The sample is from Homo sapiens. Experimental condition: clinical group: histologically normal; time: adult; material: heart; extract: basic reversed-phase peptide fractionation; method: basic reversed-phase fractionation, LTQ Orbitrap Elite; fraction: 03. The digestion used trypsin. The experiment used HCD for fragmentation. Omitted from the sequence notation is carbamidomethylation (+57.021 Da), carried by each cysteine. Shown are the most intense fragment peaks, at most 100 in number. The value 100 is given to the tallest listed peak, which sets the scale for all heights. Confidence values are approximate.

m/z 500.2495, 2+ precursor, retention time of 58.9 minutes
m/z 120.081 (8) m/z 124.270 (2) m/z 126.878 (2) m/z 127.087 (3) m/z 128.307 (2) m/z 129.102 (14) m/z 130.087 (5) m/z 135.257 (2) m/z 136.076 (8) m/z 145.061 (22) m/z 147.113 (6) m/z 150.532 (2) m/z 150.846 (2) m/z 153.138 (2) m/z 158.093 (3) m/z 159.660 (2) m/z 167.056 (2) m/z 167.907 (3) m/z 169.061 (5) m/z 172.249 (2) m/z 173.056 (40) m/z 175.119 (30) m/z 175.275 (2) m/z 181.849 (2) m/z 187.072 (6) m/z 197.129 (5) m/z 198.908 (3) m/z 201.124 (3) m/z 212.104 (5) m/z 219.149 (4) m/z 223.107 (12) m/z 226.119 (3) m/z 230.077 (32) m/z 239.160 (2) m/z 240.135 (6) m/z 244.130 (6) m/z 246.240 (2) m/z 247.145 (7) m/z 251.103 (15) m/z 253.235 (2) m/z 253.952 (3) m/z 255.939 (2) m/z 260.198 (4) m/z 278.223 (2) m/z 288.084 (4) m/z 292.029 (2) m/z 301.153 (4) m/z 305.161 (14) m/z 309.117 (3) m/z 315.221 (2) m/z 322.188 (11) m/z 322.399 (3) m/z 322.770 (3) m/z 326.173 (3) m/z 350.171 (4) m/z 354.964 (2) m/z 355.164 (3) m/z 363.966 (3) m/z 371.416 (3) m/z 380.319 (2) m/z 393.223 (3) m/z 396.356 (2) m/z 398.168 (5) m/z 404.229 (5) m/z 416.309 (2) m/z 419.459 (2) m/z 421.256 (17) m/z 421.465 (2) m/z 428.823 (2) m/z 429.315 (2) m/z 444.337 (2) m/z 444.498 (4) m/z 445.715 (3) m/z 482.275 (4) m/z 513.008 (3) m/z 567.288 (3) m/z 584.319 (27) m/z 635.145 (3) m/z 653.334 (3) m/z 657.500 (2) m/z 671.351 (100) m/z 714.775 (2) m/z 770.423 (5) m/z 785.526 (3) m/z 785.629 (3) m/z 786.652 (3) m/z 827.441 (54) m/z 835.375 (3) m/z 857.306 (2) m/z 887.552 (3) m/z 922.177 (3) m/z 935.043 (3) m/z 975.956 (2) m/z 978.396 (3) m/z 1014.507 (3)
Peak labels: 120.081 imm F; 136.076 imm Y; 145.061 a1; 158.093 y1-17; 173.056 b1; 175.119 y1; 219.149 int. VF-28; 223.107 int. SY-28; 226.119 int. GVS-18; 230.077 b2; 244.130 int. GVS; 247.145 int. VF; 251.103 int. SY; 301.153 a3; 305.161 y2-17; 322.188 y2; 350.171 int. VSY; 398.168 b4-18; 404.229 y3-17; 421.256 y3; 567.288 y4-17; 584.319 y4; 653.334 y5-18; 671.351 y5; 770.423 y6; 827.441 y7
Proposed sequence: (carb)-EGVSYVFR (confident)
PTMs: carbamylation on the N-terminus
Monoisotopic mass: 998.4821 Da
Precursor mass error: +2.3 ppm
Intensity explained: 68%
Bonds covered: 7 of 7
From protein: Myomesin-1 (MYOM1, P52179)
Residues: 1107-1114
Stretches of unproven order: none